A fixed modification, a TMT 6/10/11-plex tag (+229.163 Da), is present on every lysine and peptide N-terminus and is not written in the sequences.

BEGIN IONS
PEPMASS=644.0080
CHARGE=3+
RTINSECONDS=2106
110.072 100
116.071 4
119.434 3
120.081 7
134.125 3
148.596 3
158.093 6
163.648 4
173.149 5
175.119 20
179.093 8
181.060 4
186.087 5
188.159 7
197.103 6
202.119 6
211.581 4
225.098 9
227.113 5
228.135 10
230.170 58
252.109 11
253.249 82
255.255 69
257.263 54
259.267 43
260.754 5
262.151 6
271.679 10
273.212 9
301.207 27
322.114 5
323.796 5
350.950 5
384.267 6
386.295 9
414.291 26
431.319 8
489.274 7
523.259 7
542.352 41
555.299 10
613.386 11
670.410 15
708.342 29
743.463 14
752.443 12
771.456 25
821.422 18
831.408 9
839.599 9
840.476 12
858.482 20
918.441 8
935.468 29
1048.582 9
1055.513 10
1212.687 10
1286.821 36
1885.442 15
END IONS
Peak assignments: y1+ at 175.119, y2+ at 262.151, y4+ at 523.259, y6+ at 708.342, y7+ at 821.422, y8+ at 935.468, b1+ at 301.207, b2+ at 414.291, b3+ at 542.352, b4+ at 613.386, b5+ at 670.410, b6+ at 771.456, b7+ at 858.482, b9++ at 555.299, y1-NH3+ at 158.093, y8-NH3+ at 918.441, b7-H2O+ at 840.476, b8-H2O++ at 489.274, a1+ at 273.212, a2+ at 386.295, a6+ at 743.463, internal-GQ at 186.087, internal-SH-CO at 197.103, internal-SH at 225.098, internal-NL at 228.135, internal-HN at 252.109, immonium H at 110.072, immonium F at 120.081, tag ion at 230.170
Proposed sequence: ALQAGTSHNLGQNFSR
Est. probability: 0.99
Close rivals: none in contention
PTMs: only the fixed ones; Elemental formula: C79[13C]4H133N26[15N]O26; Precursor mass error: +0.1 ppm; Intensity explained: 55%; Bonds covered: 13 of 15; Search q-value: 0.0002; Protein: proline--tRNA ligase (KIW84_051556, A0A9D4WMC7); Protein positions: 312-327; Organism: Pisum sativum

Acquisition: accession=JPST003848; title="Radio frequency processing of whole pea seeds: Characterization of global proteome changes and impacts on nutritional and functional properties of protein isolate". Material from Lathyrus oleraceus subsp. oleraceus was analysed. The sample: material: seed protein isolate. Digestion of the proteins employed trypsin. Mass spectrometer used: Q Exactive.